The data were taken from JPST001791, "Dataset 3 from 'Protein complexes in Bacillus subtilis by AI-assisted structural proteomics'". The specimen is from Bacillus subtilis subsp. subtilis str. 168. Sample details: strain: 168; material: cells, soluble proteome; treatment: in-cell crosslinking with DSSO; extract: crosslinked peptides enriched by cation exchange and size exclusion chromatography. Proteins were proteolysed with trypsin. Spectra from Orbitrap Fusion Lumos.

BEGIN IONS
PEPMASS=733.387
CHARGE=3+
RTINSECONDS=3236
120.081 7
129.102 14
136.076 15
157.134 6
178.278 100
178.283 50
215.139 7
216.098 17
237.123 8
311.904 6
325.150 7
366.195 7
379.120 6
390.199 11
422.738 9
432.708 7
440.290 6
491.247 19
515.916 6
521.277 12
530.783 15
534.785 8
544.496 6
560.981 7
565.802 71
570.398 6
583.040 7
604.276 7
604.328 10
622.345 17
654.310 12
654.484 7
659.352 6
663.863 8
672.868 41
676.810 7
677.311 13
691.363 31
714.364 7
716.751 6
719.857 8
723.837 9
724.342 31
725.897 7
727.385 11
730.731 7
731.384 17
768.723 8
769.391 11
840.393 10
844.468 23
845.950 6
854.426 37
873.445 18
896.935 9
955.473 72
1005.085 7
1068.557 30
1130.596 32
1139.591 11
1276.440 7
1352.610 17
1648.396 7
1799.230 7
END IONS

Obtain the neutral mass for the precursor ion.
2197.139 Da, from (m/z − 1.00728) × 3.

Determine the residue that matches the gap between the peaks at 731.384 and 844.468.
Here the gap is 113.084, a match for leucine or isoleucine (L/I) with its residue mass of 113.084.

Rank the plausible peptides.
RFLEGAGLSQAITYSLTNEK [0.99]

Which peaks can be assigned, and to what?
390.199: y3 | 491.247: y4 | 604.328: y5 | 691.363: y6 | 854.426: y7 | 955.473: y8 | 1068.557: y9 | 534.785: y9 2+ | 1139.591: y10 | 731.384: b7 | 366.195: b7 2+ | 844.468: b8 | 422.738: b8 2+ | 1130.596: b11 | 565.802: b11 2+ | 622.345: b12 2+ | 672.868: b13 2+ | 129.102: y1-H2O | 237.123: y4-H2O 2+ | 714.364: b7-NH3 | 521.277: b10-H2O 2+ | 663.863: b13-H2O 2+ | 845.950: b16-NH3 2+ | 727.385: parent-H2O 3+ | 215.139: internal-IT | 216.098: internal-SQ | 120.081: imm F | 136.076: imm Y

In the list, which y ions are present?
y3, y4, y5, y6, y7, y8, y9 and y10.

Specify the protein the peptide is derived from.
Phenylalanine--tRNA ligase beta subunit (pheT, P17922), residues 508 to 527.

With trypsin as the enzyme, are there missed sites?
Missed sites: 1, after R1.